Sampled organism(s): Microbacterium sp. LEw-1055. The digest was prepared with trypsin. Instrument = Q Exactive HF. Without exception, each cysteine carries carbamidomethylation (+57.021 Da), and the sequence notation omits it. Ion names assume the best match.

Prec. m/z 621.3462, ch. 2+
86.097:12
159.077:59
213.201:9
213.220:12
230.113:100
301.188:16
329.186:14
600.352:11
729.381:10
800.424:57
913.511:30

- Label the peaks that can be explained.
  600.352 = y6 | 729.381 = y7 | 800.424 = y8 | 159.077 = b2 | 230.113 = b3 | 329.186 = b4 | 913.511 = b10 | 301.188 = a4 | 86.097 = immonium L/I

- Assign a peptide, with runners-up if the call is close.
    TGAVIAETAVGPR (99%)